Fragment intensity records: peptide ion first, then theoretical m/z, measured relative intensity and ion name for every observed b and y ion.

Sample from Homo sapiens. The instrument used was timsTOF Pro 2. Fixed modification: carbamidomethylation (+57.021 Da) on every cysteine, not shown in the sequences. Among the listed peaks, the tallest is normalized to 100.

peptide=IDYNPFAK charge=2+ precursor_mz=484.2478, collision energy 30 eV
854.404 (rel. 100.0) (y7),
739.377 (rel. 77.1) (y6),
576.314 (rel. 52.6) (y5),
462.271 (rel. 32.0) (y4),
392.182 (rel. 26.9) (b3),
365.218 (rel. 25.9) (y3)

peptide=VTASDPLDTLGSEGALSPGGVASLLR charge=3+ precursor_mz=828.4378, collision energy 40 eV
869.520 (rel. 100.0) (y9),
478.780 (rel. 84.9) (y10++),
715.446 (rel. 78.2) (y7),
435.264 (rel. 75.3) (y9++),
488.319 (rel. 60.9) (y4),
474.219 (rel. 50.0) (b5),
559.356 (rel. 49.3) (y5),
1005.547 (rel. 45.1) (y21++),
359.193 (rel. 42.3) (b4),
900.431 (rel. 31.3) (b9),
1070.536 (rel. 30.3) (b11),
1069.636 (rel. 28.9) (y11),
1013.515 (rel. 28.5) (b10),
1414.670 (rel. 28.5) (b15),
799.383 (rel. 27.5) (b8),
1343.633 (rel. 22.5) (b14),
772.468 (rel. 18.0) (y8),
1140.674 (rel. 15.8) (y12),
956.552 (rel. 4.2) (y10)

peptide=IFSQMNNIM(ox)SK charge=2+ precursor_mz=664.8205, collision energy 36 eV
1068.481 (rel. 100.0) (y9),
494.264 (rel. 92.9) (y4),
261.160 (rel. 69.8) (b2),
608.307 (rel. 62.3) (y5),
853.391 (rel. 55.2) (y7),
835.377 (rel. 49.2) (b7),
981.449 (rel. 44.4) (y8),
722.350 (rel. 42.2) (y6),
381.180 (rel. 36.6) (y3),
348.192 (rel. 34.3) (b3),
234.145 (rel. 32.5) (y2)

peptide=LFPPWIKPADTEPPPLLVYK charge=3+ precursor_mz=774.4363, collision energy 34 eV
1031.075 (rel. 100.0) (y18++),
463.789 (rel. 85.5) (y8++),
720.393 (rel. 77.0) (y13++),
982.548 (rel. 66.3) (y17++),
926.571 (rel. 62.0) (y8),
698.369 (rel. 54.5) (b12++),
261.160 (rel. 53.5) (b2),
1156.661 (rel. 50.8) (y10),
1050.614 (rel. 45.5) (b9),
840.982 (rel. 44.9) (y15++),
829.518 (rel. 43.3) (y7),
1395.731 (rel. 32.1) (b12)

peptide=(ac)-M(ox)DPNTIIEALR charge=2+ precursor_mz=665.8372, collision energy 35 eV
601.367 (rel. 100.0) (y5),
402.133 (rel. 75.9) (b3),
815.499 (rel. 72.2) (y7),
488.283 (rel. 69.9) (y4),
1026.594 (rel. 56.5) (y9),
617.224 (rel. 47.7) (b5),
730.308 (rel. 47.7) (b6),
714.451 (rel. 45.4) (y6),
1141.621 (rel. 41.2) (y10),
929.541 (rel. 39.4) (y8)